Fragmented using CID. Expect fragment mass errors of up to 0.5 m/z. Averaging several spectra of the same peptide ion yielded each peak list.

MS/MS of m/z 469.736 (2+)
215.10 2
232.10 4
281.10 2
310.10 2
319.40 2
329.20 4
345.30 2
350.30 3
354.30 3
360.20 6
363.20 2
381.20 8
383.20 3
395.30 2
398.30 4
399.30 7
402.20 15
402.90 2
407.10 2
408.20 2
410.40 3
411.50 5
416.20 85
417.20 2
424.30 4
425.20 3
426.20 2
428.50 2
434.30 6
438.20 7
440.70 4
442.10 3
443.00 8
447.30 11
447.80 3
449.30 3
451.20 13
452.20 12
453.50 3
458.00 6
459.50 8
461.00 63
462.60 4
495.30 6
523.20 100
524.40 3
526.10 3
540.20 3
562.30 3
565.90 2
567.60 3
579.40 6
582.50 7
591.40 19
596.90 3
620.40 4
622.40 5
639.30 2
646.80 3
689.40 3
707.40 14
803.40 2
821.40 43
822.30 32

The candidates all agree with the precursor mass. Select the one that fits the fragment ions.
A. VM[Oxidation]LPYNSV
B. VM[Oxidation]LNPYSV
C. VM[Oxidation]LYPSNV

Option C. Matched b and y ions: 5 for A, 3 for B and 9 for C.

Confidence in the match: 99%
Fragment matches: 232.10: y2 | 416.20: y4 | 360.20: b3 | 523.20: b4 | 620.40: b5 | 707.40: b6 | 821.40: b7 | 215.10: y2-NH3 | 398.30: y4-H2O | 562.30: y5-NH3 | 689.40: b6-H2O | 803.40: b7-H2O | 495.30: a4 | 461.00: precursor-H2O++ | 417.20: y4 iso1